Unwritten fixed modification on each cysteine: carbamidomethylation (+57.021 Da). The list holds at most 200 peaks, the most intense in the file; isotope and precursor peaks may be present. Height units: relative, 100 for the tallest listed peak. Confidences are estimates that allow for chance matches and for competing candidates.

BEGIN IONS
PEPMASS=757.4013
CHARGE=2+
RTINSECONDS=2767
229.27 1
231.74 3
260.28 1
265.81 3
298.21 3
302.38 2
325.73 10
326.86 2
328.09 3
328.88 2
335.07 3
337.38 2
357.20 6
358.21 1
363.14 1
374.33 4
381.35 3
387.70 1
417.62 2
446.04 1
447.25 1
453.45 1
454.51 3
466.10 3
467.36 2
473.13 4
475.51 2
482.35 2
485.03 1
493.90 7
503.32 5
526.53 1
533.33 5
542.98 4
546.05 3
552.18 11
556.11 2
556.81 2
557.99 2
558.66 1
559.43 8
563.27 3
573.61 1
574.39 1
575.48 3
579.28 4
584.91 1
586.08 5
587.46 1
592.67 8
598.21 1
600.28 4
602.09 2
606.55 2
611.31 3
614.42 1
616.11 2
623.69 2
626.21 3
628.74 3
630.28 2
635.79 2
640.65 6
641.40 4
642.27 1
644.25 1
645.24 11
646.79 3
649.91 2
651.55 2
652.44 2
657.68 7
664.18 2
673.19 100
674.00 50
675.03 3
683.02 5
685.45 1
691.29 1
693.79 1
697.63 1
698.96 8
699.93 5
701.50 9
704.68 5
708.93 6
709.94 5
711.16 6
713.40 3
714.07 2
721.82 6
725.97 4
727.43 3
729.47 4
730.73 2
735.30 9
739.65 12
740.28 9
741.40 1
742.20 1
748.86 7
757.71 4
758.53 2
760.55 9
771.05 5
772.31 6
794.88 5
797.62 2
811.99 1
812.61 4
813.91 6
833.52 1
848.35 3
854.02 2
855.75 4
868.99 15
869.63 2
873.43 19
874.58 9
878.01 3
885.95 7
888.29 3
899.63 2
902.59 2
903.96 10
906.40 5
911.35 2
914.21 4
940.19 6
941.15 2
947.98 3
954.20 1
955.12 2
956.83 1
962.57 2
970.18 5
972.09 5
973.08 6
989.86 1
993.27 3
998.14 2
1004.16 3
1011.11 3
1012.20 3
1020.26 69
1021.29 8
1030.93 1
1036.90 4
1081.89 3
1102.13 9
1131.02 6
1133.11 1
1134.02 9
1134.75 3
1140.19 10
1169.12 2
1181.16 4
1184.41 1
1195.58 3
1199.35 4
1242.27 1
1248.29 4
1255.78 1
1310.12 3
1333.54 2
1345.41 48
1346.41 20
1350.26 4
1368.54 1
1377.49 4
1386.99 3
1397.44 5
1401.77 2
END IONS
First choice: PAPDIFLDAAENLK (99%)
Mods: none | Calculated monoisotopic mass: 1512.7824 Da | Error: +3.7 ppm | Bonds covered: 6 of 13 | Protein's organism: Trichococcus patagoniensis | Precursor neutral mass: 1512.788 Da | Order taken from the database: P1-A2, P3-I5, L7-D8, A10-E11, N12-K14
Explained peaks:
| m/z | ion |
|---|---|
| 645.24 | y6 |
| 873.43 | y8 |
| 1020.26 | y9 |
| 1345.41 | y12 |
| 673.19 | y12 2+ |
| 940.19 | b9 |
| 1140.19 | b11 |
| 556.11 | y5-H2O |
| 993.27 | b10-H2O |
| 466.10 | a5 |
| 874.58 | y8 isotope |
| 941.15 | b9 isotope |
| 1021.29 | y9 isotope |
| 1346.41 | y12 isotope |

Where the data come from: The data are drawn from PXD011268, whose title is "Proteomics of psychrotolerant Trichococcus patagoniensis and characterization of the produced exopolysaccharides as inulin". Material from Trichococcus patagoniensis was analysed. Conditions of this sample: strain: DSM 18806T; material: cells; treatment: growth at 30 °C; extract: French press lysate, in-gel tryptic digest; fraction: gel slice d. Digestion enzyme: trypsin. Spectra were recorded on LTQ Orbitrap using CID fragmentation. The fragment scans are low resolution (about ±0.5 m/z).